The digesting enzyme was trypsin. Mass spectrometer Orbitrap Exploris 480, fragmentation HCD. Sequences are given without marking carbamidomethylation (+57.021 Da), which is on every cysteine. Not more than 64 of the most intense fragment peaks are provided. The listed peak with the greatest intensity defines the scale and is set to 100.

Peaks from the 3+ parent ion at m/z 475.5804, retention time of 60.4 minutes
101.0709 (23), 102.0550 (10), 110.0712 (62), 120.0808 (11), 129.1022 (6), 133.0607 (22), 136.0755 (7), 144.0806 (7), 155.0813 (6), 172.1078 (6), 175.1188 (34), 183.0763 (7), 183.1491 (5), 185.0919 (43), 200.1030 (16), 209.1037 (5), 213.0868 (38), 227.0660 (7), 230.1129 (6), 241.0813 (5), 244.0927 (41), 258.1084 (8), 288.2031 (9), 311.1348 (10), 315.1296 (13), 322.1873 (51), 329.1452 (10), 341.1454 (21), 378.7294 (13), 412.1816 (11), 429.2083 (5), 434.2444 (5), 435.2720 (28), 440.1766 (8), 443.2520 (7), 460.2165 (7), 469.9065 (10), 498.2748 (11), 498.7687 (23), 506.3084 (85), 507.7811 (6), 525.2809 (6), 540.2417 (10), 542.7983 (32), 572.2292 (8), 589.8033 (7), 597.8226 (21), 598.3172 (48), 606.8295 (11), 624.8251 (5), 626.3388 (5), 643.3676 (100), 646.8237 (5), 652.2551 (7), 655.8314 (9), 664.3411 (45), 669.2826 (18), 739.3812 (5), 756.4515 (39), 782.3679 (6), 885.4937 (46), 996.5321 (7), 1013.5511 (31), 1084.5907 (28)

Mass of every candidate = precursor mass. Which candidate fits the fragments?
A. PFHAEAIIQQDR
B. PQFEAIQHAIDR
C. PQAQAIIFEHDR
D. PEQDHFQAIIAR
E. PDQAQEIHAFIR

Best fit: E
b and y ions that find a matching peak: 2 for A, 3 for B, 2 for C, 2 for D and 22 for E.

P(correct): 0.99
What each peak is: {"immonium Q": 101.0709, "immonium E": 102.0550, "immonium H": 110.0712, "immonium F": 120.0808, "internal QA-CO": 172.1078, "y1": 175.1188, "a2": 185.0919, "internal QA": 200.1030, "internal HA": 209.1037, "b2": 213.0868, "internal QE-CO": 230.1129, "internal DQ": 244.0927, "internal QE": 258.1084, "y2": 288.2031, "internal AQE-H2O": 311.1348, "internal DQA": 315.1296, "y5²⁺": 322.1873, "internal AQE": 329.1452, "b3": 341.1454, "y6²⁺": 378.7294, "b4": 412.1816, "y7-H2O²⁺": 434.2444, "y3": 435.2720, "y7²⁺": 443.2520, "b8²⁺": 460.2165, "parent-NH3³⁺": 469.9065, "y8-H2O²⁺": 498.2748, "y8-NH3²⁺": 498.7687, "y4": 506.3084, "b5": 540.2417, "y9²⁺": 542.7983, "y10-H2O²⁺": 597.8226, "y10-NH3²⁺": 598.3172, "y10²⁺": 606.8295, "y5-NH3": 626.3388, "y5": 643.3676, "b6-NH3": 652.2551, "y11-NH3²⁺": 655.8314, "y11²⁺": 664.3411, "b6": 669.2826, "y6": 756.4515, "b7": 782.3679, "y7": 885.4937, "y8-NH3": 996.5321, "y8": 1013.5511, "y9": 1084.5907}